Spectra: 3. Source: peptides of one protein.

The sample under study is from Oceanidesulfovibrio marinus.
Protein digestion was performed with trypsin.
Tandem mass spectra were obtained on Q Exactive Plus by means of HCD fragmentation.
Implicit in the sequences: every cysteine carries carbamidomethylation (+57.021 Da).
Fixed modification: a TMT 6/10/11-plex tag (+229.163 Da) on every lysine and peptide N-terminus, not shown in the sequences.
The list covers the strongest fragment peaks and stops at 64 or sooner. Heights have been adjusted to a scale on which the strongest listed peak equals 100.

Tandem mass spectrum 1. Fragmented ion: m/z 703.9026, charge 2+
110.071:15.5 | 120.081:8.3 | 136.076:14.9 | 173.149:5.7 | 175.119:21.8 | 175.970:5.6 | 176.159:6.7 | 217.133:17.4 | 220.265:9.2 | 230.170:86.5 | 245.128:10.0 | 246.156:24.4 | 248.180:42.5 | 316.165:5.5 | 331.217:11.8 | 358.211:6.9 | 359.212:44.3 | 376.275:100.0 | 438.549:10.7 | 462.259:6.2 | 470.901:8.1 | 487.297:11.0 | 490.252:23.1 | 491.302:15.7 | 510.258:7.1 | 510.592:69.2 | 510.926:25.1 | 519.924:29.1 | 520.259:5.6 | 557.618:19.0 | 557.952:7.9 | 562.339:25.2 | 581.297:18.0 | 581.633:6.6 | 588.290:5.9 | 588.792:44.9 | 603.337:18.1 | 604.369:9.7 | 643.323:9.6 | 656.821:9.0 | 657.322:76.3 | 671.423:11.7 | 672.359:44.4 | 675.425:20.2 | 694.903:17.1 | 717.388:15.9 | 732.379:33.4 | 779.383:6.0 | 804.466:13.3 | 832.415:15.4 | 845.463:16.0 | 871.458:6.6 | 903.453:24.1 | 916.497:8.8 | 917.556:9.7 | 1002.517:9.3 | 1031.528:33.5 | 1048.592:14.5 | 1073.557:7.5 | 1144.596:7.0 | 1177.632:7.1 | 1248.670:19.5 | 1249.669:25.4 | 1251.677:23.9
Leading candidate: EMLEIADK - 99%
Marked peaks: 376.275 is y(1) | 491.302 is y(2) | 562.339 is y(3) | 675.425 is y(4) | 804.466 is y(5) | 917.556 is y(6) | 1048.592 is y(7) | 359.212 is b(1) | 490.252 is b(2) | 603.337 is b(3) | 732.379 is b(4) | 845.463 is b(5) | 916.497 is b(6) | 1031.528 is b(7) | 331.217 is a(1) | 462.259 is a(2) | 230.170 is cleaved tag

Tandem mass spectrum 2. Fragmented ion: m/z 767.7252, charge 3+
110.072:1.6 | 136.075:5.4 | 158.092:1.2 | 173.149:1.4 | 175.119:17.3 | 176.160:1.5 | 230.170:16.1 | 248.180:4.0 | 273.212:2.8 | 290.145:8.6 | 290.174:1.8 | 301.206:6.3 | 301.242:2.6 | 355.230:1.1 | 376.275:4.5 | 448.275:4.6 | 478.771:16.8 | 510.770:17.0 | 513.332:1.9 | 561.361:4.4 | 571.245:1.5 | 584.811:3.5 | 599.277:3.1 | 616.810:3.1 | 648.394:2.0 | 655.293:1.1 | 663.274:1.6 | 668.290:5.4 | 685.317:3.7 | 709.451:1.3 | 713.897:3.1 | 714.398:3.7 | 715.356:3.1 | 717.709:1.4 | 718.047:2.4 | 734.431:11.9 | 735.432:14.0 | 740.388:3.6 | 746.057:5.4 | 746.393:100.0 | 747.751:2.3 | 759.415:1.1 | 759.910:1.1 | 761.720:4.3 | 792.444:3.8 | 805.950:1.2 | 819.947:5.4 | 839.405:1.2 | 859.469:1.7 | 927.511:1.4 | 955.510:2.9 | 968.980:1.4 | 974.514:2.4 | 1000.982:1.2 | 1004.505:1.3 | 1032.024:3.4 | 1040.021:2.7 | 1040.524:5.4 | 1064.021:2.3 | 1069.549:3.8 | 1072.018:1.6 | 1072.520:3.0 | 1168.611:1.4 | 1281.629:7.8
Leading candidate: AFISSGYNPDKPM(ox)EDR - 99%
Marked peaks: 175.119 is y(1) | 290.145 is y(2) | 663.274 is y(5) | 510.770 is y(6)(2+) | 616.810 is y(8)(2+) | 1000.982 is y(15)(2+) | 301.206 is b(1) | 448.275 is b(2) | 561.361 is b(3) | 648.394 is b(4) | 792.444 is b(6) | 955.510 is b(7) | 1069.549 is b(8) | 1281.629 is b(10) | 819.947 is b(11)(2+) | 1064.021 is b(15)(2+) | 158.092 is y(1)-17 | 599.277 is y(5)-64 | 478.771 is y(6)-64(2+) | 1168.611 is y(8)-64 | 584.811 is y(8)-64(2+) | 968.980 is y(15)-64(2+) | 859.469 is b(12)-18(2+) | 273.212 is a(1) | 927.511 is a(7) | 746.393 is parent-64(3+) | 761.720 is parent-18(3+) | 136.075 is imm Y | 230.170 is cleaved tag

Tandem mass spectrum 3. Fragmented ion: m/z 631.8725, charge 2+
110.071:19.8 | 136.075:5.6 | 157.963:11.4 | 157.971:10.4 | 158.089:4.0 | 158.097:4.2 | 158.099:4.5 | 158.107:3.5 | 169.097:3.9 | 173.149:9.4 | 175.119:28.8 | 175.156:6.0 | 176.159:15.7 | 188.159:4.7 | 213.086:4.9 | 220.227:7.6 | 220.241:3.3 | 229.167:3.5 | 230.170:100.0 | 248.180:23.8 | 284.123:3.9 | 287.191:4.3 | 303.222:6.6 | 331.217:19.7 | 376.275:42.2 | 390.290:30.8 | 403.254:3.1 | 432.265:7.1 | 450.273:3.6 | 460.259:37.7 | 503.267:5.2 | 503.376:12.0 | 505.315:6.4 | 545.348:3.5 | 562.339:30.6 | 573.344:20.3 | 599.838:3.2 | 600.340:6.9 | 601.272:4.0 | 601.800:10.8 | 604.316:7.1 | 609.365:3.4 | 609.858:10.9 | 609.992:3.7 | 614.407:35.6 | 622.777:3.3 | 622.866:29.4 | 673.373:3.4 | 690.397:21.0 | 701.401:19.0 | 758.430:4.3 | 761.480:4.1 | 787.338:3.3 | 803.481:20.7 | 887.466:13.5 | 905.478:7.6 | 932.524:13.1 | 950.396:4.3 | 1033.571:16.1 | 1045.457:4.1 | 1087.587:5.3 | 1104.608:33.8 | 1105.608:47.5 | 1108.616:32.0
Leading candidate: TELQGEK - 99%
Marked peaks: 376.275 is y(1) | 505.315 is y(2) | 562.339 is y(3) | 690.397 is y(4) | 803.481 is y(5) | 932.524 is y(6) | 331.217 is b(1) | 460.259 is b(2) | 573.344 is b(3) | 701.401 is b(4) | 758.430 is b(5) | 887.466 is b(6) | 673.373 is y(4)-17 | 303.222 is a(1) | 432.265 is a(2) | 545.348 is a(3) | 622.866 is parent-18(2+) | 230.170 is cleaved tag

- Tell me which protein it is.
  Dissimilatory-type sulfite reductase subunit beta (dsrB, A0A6P1ZKV4).

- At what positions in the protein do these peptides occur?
  AFISSGYNPDKPMEDR (2-17), EMLEIADK (80-87), TELQGEK (241-247).

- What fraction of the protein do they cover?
  Covered: 31 of 386 residues = 8%.